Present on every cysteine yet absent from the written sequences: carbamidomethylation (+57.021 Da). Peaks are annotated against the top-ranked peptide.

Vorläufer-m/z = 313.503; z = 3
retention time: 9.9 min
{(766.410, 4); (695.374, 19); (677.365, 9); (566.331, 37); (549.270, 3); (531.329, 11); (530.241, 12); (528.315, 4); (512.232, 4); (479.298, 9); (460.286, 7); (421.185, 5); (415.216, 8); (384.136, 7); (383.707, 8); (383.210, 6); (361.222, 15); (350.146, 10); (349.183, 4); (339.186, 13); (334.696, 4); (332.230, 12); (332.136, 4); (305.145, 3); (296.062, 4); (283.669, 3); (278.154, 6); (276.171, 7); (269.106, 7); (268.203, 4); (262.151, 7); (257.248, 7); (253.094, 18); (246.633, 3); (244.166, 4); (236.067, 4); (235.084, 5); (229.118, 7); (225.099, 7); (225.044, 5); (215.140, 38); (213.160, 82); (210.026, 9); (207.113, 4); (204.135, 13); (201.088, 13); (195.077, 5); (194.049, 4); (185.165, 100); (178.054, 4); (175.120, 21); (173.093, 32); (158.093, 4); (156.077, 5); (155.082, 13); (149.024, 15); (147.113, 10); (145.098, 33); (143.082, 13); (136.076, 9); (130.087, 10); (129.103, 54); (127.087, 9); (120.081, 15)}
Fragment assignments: 120.081 is Imm-F | 129.103 is y1-H2O+ | 130.087 is y1-NH3+ | 145.098 is a2+ | 147.113 is y1+ | 155.082 is b2-H2O+ | 173.093 is b2+ | 204.135 is y2+ | 283.669 is y5++ | 332.230 is y3+ | 339.186 is y6-H2O++ | 383.707 is y7++ | 479.298 is y4+ | 566.331 is y5+ | 677.365 is y6-H2O+ | 695.374 is y6+ | 766.410 is y7+
Proposed sequence: TAAESFKGK, 0.99
Elemental formula: C41H67N11O14
Theoretical neutral mass: 937.4869 Da
Cleavages seen: 7 of 8
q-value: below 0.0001
Source protein: Protein disulfide-isomerase (P4HB, P07237)
Residues: 277-285

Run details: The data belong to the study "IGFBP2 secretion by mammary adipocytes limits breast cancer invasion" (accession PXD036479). The sample analysed here came from Homo sapiens. Experimental condition: material: conditioned medium; extract: GFP-trap immunoprecipitation after DTBP cross-linking. Protease used: trypsin. Precursors were fragmented using HCD; instrument: Q Exactive HF.